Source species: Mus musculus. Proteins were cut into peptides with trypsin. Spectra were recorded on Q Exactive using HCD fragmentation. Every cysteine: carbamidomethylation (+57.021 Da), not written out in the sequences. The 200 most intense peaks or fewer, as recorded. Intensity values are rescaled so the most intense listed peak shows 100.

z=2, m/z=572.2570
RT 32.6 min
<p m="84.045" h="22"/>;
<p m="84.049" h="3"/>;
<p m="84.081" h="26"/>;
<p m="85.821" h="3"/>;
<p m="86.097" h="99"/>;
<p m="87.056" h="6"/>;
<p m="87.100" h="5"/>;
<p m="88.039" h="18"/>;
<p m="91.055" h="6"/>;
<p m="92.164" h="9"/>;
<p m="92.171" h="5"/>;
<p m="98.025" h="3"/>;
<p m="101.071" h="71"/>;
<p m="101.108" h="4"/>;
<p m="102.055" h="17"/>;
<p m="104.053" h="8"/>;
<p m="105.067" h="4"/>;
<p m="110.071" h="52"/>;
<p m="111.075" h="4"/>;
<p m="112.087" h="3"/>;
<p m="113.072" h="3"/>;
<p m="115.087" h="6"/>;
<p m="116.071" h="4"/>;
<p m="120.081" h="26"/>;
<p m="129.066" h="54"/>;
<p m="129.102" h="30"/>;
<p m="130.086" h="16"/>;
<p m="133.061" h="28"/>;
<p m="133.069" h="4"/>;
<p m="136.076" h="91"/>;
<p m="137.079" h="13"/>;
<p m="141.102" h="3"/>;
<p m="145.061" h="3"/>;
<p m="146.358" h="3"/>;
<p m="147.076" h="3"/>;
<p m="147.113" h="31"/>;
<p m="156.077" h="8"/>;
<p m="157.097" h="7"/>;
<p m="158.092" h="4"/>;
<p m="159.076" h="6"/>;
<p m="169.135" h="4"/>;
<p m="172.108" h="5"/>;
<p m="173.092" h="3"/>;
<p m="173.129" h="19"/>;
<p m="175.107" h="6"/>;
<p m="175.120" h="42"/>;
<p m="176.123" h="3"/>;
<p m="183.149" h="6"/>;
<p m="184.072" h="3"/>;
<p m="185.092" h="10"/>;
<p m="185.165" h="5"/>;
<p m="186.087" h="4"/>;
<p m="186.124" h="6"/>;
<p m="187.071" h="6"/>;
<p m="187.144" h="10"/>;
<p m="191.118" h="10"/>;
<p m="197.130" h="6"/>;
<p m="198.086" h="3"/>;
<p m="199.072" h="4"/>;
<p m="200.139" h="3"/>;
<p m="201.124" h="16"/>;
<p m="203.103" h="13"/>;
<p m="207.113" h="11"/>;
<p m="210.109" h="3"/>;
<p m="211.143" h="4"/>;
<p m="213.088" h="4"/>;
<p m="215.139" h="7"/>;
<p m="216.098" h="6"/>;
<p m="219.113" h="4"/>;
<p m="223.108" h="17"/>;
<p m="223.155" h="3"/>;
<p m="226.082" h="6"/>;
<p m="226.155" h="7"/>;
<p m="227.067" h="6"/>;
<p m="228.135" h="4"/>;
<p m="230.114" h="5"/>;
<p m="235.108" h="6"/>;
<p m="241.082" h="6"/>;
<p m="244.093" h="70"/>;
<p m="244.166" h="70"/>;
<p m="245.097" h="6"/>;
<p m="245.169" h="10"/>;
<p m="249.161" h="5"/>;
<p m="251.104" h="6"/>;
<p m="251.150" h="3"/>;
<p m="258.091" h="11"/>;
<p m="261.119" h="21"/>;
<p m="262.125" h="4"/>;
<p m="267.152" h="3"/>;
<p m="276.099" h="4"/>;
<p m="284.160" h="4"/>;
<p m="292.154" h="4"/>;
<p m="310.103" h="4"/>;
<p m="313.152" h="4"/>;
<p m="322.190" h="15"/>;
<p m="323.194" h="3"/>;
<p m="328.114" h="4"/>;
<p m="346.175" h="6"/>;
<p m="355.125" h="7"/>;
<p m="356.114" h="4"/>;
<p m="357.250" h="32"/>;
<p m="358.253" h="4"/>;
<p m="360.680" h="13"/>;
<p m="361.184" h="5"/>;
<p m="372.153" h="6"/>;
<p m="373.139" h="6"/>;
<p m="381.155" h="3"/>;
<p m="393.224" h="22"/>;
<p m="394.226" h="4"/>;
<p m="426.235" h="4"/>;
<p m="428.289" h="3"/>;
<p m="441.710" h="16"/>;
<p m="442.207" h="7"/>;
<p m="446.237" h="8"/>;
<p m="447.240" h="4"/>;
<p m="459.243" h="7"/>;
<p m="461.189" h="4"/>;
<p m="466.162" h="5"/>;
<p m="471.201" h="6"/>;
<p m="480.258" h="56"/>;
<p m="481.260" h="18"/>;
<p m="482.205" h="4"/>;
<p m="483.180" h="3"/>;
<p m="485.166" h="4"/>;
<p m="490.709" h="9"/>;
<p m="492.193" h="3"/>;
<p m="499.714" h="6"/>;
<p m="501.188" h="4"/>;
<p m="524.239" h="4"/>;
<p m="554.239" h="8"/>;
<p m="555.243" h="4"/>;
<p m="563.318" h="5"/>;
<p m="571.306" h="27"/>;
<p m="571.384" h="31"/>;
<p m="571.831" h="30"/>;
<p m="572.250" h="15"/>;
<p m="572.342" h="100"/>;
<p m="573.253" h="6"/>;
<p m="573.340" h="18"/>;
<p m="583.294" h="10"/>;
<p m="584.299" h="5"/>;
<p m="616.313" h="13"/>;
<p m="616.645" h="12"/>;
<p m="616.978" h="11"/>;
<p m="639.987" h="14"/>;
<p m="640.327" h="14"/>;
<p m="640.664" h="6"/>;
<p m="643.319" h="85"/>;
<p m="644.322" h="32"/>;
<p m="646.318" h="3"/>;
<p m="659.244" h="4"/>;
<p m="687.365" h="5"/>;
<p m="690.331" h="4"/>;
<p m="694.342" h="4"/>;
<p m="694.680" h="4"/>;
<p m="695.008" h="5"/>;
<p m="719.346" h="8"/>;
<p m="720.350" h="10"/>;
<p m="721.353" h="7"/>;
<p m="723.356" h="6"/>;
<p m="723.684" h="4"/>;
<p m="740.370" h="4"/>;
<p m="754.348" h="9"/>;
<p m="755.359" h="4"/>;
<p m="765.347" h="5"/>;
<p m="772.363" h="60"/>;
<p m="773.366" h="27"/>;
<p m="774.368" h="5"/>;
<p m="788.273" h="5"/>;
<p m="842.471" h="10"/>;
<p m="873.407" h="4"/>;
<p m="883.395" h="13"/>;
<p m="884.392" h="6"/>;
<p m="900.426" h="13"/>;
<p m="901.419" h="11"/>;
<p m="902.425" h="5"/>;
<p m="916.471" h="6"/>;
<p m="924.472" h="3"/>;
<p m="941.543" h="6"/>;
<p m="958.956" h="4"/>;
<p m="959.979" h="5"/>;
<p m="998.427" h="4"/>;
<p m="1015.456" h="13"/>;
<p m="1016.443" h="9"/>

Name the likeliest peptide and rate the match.
GADQEYSAFR
Probability correct: 0.99

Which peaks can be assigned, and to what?
- E-H2O immonium, 84.045
- D immonium, 88.039
- a2+, 101.071
- E immonium, 102.055
- R-NH3 immonium, 112.087
- F immonium, 120.081
- b2+, 129.066
- Y immonium, 136.076
- Y immonium isotope, 137.079
- y1-NH3+, 158.092
- internal-SA, 159.076
- y1+, 175.120
- y1+ isotope, 176.123
- internal-AD, 187.071
- internal-AF-CO, 191.118
- a3+, 216.098
- internal-AF, 219.113
- internal-YS-CO, 223.108
- b3-H2O+, 226.082
- b3+, 244.093
- b3+ isotope, 245.097
- internal-YS, 251.104
- y2+, 322.190
- y2+ isotope, 323.194
- b4-NH3+, 355.125
- b4+, 372.153
- internal-DQE, 373.139
- y3+, 393.224
- y3+ isotope, 394.226
- y7-H2O++, 441.710
- y7-H2O++ isotope, 442.207
- y4+, 480.258
- y4+ isotope, 481.260
- b5-H2O+, 483.180
- y8-NH3++, 499.714
- b5+, 501.188
- y5+, 643.319
- y5+ isotope, 644.322
- y6-H2O+, 754.348
- y6+, 772.363
- y6+ isotope, 773.366
- y6+ 2nd isotope, 774.368
- y7-NH3+, 883.395
- y7-NH3+ isotope, 884.392
- y7+, 900.426
- y8-NH3+, 998.427
- y8+, 1015.456

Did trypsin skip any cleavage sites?
No missed sites.